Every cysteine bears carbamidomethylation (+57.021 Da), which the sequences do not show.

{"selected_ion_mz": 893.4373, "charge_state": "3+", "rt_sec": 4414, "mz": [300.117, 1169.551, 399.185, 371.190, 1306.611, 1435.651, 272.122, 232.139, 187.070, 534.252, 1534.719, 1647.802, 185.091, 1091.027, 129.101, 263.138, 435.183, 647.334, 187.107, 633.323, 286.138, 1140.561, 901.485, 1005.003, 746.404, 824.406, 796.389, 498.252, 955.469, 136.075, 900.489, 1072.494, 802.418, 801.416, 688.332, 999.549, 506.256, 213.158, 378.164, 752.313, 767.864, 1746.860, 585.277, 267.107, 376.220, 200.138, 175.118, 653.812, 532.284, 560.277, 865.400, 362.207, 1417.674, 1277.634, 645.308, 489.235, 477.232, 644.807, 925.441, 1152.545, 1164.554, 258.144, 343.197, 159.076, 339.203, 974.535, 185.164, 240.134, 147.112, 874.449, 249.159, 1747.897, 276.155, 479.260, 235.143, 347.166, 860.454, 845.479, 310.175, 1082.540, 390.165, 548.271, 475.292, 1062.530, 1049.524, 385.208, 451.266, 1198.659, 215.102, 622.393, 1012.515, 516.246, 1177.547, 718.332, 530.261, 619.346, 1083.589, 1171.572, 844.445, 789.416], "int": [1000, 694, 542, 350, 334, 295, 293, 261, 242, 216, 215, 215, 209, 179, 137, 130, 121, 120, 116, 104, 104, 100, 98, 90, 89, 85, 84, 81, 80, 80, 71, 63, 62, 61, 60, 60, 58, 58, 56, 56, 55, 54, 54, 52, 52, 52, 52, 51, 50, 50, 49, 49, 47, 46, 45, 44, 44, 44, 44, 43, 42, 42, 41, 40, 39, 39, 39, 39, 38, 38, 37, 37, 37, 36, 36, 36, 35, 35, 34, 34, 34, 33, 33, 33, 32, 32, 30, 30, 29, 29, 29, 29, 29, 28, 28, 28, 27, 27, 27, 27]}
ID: (ac)-AADVVGDVYVLVEHPFEYTGKDGR
Estimated confidence: strong, 90%
Cleavages seen: 19 of 23
From protein: Rho GTPase-activating protein 27 (ARHGAP27, Q6ZUM4)
Position in protein: 2-25
Taxon: Homo sapiens
Observed mass: 2677.290 Da
Residues the ladder does not order: A1-A2, G6-D7, F16-E17, G20-K21
Fragment matches: 300.117 (b3), 1169.551 (y10), 399.185 (b4), 371.190 (a4), 1306.611 (y11), 1435.651 (y12), 272.122 (a3), 232.139 (y2), 187.070 (int(AD)), 1534.719 (y13), 1647.802 (y14), 185.091 (b2), 1091.027 (y19++), 263.138 (int(VY)), 435.183 (int(GDVY)), 187.107 (int(DV-CO)), 633.323 (y6), 286.138 (int(ADV)), 1140.561 (y20++), 1005.003 (y17++), 824.406 (y14++), 796.389 (y7), 498.252 (b5), 955.469 (y16++), 136.075 (imm(Y)), 1072.494 (y9), 213.158 (int(VL)), 378.164 (int(DVY)), 767.864 (y13++), 1746.860 (y15), 585.277 (y10++), 267.107 (int(EH)), 376.220 (int(YVL)), 175.118 (y1), 653.812 (y11++), 532.284 (y5), 362.207 (int(VYV)), 645.308 (y11-H2O++ M+1), 477.232 (int(DVYV)), 644.807 (y11-H2O++), 159.076 (int(TG)), 185.164 (int(VL-CO)), 479.260 (int(LVEH)), 235.143 (int(VY-CO)), 347.166 (y3), 475.292 (int(VYVL)), 385.208 (int(ADVV)), 215.102 (int(DV)), 718.332 (y12++)

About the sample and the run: In terms of species, the sample is from Homo sapiens. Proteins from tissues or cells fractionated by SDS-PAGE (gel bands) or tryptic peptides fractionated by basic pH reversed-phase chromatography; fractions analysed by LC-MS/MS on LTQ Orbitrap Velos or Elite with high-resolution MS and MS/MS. Sample conditions: clinical group: histologically normal; time: fetal; material: heart; extract: basic reversed-phase peptide fractionation; method: basic reversed-phase fractionation, LTQ Orbitrap Elite; fraction: 07. Protein digestion was performed with trypsin. Method used for fragmentation: HCD.